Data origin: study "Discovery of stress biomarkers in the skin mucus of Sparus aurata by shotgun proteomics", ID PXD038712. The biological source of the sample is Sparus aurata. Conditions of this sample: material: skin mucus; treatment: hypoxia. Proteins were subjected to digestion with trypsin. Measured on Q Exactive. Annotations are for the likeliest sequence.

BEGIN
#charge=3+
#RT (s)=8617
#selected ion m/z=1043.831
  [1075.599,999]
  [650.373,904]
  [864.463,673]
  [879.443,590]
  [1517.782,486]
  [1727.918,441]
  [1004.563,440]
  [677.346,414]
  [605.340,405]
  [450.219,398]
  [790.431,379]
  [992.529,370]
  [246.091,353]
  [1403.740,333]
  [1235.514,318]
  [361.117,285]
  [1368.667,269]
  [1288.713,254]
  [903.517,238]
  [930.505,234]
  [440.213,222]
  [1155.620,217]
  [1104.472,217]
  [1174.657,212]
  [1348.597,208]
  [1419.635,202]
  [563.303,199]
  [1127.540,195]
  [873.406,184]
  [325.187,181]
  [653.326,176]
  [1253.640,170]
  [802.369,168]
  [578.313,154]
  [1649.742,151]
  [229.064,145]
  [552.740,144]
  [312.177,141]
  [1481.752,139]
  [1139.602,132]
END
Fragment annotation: 650.37 y5, 879.44 y8, 992.53 y9, 1235.51 b11, 1368.67 y12, 1104.47 b10, 1348.60 b12, 1419.64 b13, 873.41 b8, 1253.64 y11, 802.37 b7, 552.74 b10²⁺, 312.18 y2, 1481.75 y13, 1139.60 y10
Sequence: SSRDEQVAC[+57.0215]AMLATQLDNFLGGDPIQHR
Confidence: 99%
Modifications: carbamidomethylation on C9; Chemical formula: C130H209N41O45S2; Calculated monoisotopic mass: 3128.4768 Da; Share of listed intensity explained: 34%; Protein's organism: Sparus aurata; Order taken from the database: S1-V7, C9-A10, T14-Q15, G21-D23, P24-Q26, H27-R28